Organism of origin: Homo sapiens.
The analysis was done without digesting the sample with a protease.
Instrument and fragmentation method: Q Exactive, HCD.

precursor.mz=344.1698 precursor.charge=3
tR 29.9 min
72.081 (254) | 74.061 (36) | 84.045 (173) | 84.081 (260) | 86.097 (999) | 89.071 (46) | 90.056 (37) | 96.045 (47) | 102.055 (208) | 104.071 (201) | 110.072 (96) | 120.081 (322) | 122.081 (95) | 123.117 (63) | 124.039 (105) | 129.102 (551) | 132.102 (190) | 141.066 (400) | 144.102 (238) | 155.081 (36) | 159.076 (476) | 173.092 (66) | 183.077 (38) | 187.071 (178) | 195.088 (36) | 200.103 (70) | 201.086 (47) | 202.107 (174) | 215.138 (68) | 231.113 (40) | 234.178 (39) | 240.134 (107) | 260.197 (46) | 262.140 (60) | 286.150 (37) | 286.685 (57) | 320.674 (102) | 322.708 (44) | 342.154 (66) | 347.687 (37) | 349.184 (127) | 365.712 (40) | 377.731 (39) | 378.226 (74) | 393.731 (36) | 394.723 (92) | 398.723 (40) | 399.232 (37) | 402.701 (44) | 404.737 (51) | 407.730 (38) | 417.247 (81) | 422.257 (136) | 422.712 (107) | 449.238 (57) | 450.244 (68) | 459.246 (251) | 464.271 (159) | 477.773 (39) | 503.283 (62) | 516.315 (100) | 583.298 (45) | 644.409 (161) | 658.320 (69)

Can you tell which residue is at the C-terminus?
D = aspartate.

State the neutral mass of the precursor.
Multiplying (m/z − 1.00728) by 3 gives a neutral mass of 1029.488 Da.

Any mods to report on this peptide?
None.

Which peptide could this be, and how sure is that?
GEFGHIQKD (99%)

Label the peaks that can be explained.
84.045 [imm(E-H2O)], 84.081 [imm(K-NH3)], 86.097 [imm(L/I)], 102.055 [imm(E)], 110.072 [imm(H)], 120.081 [imm(F)], 159.076 [a2], 187.071 [b2], 262.140 [y2], 320.674 [y5^2], 342.154 [int. FGH], 349.184 [y6^2], 503.283 [y4]

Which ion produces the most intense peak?
The ion imm(L/I) accounts for m/z 86.097: the immonium ion of leucine or isoleucine.